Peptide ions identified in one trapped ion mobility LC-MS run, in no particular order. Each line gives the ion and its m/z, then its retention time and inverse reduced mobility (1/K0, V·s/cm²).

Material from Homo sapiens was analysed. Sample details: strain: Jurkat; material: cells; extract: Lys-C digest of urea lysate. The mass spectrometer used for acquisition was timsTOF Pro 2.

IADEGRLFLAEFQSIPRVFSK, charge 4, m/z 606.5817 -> 1/K0 0.867, RT 46.1 min
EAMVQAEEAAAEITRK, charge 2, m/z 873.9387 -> 1/K0 1.125, RT 31.5 min
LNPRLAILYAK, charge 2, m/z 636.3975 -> 1/K0 0.980, RT 31.8 min
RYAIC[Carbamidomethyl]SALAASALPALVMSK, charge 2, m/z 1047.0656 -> 1/K0 1.201, RT 42.9 min
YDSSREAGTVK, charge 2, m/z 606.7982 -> 1/K0 0.854, RT 13.7 min
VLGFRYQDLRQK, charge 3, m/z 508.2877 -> 1/K0 0.768, RT 27.1 min
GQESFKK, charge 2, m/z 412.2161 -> 1/K0 0.716, RT 36.1 min
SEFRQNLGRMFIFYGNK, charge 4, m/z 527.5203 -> 1/K0 0.824, RT 36.5 min
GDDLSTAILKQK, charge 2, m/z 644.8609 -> 1/K0 0.970, RT 27.5 min
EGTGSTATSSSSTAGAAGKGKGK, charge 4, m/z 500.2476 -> 1/K0 0.780, RT 11.2 min
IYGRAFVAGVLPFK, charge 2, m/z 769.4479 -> 1/K0 1.067, RT 38.8 min
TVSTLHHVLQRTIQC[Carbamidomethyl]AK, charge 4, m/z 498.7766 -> 1/K0 0.825, RT 24.9 min
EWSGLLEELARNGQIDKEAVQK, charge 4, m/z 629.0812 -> 1/K0 0.869, RT 39.7 min
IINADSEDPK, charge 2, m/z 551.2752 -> 1/K0 0.875, RT 18.2 min
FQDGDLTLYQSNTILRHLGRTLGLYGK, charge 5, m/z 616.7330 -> 1/K0 0.922, RT 44.2 min
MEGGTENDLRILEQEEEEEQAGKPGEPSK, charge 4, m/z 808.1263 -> 1/K0 0.984, RT 31.2 min
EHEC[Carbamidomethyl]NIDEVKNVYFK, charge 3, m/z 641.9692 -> 1/K0 0.882, RT 27.9 min
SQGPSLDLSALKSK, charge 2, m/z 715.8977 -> 1/K0 1.005, RT 30.0 min
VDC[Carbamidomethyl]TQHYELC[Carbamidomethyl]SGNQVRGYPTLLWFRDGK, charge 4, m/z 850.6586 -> 1/K0 1.020, RT 36.8 min
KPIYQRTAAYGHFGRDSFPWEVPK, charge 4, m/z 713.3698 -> 1/K0 0.935, RT 30.9 min
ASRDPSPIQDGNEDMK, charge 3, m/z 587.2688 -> 1/K0 0.811, RT 20.0 min
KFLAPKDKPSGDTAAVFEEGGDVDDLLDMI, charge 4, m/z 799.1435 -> 1/K0 0.873, RT 46.2 min
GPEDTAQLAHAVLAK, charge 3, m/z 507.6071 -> 1/K0 0.778, RT 30.8 min
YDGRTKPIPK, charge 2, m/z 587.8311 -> 1/K0 0.869, RT 14.1 min
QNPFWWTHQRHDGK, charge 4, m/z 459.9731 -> 1/K0 0.720, RT 26.1 min
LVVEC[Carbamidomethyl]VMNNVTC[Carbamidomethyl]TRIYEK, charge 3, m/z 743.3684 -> 1/K0 0.944, RT 35.5 min
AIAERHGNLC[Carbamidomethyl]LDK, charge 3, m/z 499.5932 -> 1/K0 0.757, RT 19.2 min
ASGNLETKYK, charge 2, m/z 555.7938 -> 1/K0 0.869, RT 15.8 min
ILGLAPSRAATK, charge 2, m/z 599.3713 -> 1/K0 0.937, RT 24.5 min